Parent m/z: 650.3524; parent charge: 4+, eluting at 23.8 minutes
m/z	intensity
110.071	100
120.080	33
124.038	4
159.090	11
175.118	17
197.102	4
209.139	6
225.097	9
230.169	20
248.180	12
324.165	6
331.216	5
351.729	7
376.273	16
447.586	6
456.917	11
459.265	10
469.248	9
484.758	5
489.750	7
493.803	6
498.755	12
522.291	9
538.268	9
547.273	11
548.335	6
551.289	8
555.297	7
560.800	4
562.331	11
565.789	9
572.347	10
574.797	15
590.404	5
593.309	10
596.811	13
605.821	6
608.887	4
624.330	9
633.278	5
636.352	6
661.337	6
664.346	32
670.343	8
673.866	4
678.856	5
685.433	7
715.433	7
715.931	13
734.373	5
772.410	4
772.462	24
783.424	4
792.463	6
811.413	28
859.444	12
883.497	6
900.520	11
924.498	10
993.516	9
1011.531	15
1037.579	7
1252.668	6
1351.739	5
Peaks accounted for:
175.12 → y1 +R
459.27 → y4 +GNI
572.35 → y5 +L
685.43 → y6 +L
772.46 → y7 +S
900.52 → y8 +Q
1037.58 → y9 +H
1252.67 → y11 +SQ
1351.74 → y12 +V
593.31 → b3 +(+229.16)-FES
664.35 → b4 +A
811.41 → b5 +F
924.50 → b6 +L
1011.53 → b7 +S
574.80 → b8^2+ +H
624.33 → b9^2+ +V
673.87 → b10^2+ +V
883.50 → y8-NH3
993.52 → b7-H2O
565.79 → b8-H2O^2+
772.41 → b12-H2O^2+
636.35 → a4
783.42 → a5
197.10 → int SH-CO
225.10 → int SH
324.17 → int SHV
110.07 → immonium H
120.08 → immonium F
230.17 → tag ion
Rank 1: (+229.16)-FESAFLSHVVSQHQSLLGNIR, 99%
Mods: a TMT 6/10/11-plex tag on the N-terminus | Formula: C114[13C]4H185N32[15N]O33 | Monoisotopic mass: 2597.3917 Da | Mass error: -4.3 ppm | Cleavages seen: 15 of 20 | Measured neutral mass: 2597.380 Da | Residues the ladder does not order: F1-S3, S11-Q12, G18-I20

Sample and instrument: enzyme=trypsin. Fragmentation | HCD.